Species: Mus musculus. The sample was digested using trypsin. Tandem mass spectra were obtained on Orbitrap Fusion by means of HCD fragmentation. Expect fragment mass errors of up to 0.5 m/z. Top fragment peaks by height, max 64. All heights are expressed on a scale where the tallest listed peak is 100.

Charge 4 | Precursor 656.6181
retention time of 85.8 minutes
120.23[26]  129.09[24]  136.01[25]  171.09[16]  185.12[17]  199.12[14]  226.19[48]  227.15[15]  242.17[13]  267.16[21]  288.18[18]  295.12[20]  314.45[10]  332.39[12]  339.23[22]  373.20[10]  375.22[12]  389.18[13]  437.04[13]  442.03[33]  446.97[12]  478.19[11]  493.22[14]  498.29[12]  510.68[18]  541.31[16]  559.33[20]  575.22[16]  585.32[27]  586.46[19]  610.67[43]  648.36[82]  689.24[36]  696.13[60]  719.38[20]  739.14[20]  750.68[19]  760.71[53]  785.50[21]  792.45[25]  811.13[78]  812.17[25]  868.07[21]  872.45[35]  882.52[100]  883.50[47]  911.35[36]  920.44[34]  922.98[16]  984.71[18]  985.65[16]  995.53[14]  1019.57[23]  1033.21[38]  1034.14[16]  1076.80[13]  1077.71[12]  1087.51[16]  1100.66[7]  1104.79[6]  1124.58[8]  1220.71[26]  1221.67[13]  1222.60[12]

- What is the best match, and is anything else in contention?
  {"IGFGPSPFSLTEGLPKIPSISTHIK": "99%"}

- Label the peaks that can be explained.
  120.23 is immonium F, 129.09 is y(1)-H2O, 171.09 is b(2), 199.12 is y(3)²⁺, 242.17 is y(2)-H2O, 375.22 is b(4), 442.03 is y(8)²⁺, 498.29 is y(4), 541.31 is b(6)-H2O or y(15)³⁺, 559.33 is b(6), 585.32 is y(5), 689.24 is y(19)³⁺, 696.13 is y(13)²⁺, 750.68 is y(21)³⁺ or b(15)²⁺, 760.71 is y(14)²⁺, 785.50 is y(7), 811.13 is y(15)²⁺, 872.45 is b(9)-H2O, 882.52 is y(8), 883.50 is y(8) iso1, 911.35 is y(17)²⁺, 920.44 is b(18)²⁺, 984.71 is y(18)²⁺, 995.53 is y(9), 1033.21 is y(19)²⁺, 1076.80 is y(20)²⁺, 1104.79 is b(11), 1220.71 is y(11), 1221.67 is y(11) iso1

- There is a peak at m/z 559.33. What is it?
  The m/z 559.33 peak is b(6), meaning the first 6 residues (IGFGPS), charge 1+.

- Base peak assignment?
  m/z 882.52 corresponds to y(8), i.e. the last 8 residues (PSISTHIK), charge 1+.

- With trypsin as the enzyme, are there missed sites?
  Missed cleavages: 1; C-terminal to K16.